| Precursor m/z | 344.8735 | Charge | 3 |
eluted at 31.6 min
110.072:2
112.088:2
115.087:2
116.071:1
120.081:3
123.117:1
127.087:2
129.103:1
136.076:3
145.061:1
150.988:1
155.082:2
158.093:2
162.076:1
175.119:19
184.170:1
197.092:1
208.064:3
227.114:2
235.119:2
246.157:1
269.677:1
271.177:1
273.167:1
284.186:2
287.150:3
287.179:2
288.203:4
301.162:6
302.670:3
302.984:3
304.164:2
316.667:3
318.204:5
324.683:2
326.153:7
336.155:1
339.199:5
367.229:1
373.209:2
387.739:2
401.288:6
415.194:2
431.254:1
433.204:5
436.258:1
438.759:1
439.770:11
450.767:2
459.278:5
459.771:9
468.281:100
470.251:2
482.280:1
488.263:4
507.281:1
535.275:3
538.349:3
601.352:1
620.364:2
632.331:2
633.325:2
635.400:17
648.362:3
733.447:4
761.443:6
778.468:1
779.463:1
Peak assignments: 175.119: y1 +R | 288.203: y2 +I | 401.288: y3 +L | 538.349: y4 +H | 269.677: y4²⁺ | 635.400: y5 +P | 318.204: y5²⁺ | 439.770: y7²⁺ +SR | 468.281: y8²⁺ +G | 155.082: b2 +PG | 632.331: b6 | 316.667: b6²⁺ | 373.209: b7²⁺ +L | 158.093: y1-NH3 | 271.177: y2-NH3 | 387.739: y6-NH3²⁺ | 431.254: y7-NH3²⁺ | 459.278: y8-H2O²⁺ | 459.771: y8-NH3²⁺ | 127.087: a2 | 339.199: parent-NH3³⁺ | 145.061: internal GS | 235.119: internal PH | 301.162: internal GSR | 110.072: H immonium | 112.088: R-NH3 immonium
Top candidate: PGSRPHLIR
Certainty: 99%
Not ruled out: none close
Modified residues: none | Chemical formula: C45H77N17O11 | Monoisotopic mass: 1031.5988 Da | Mass error: -0.2 ppm | Share of listed intensity explained: 70% | Bond coverage: 7 of 8 | Species: Homo sapiens | Precursor neutral mass: 1031.599 Da | Order taken from the database: S3-R4

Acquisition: The analysed material came from Homo sapiens. Spectra were acquired by HCD fragmentation.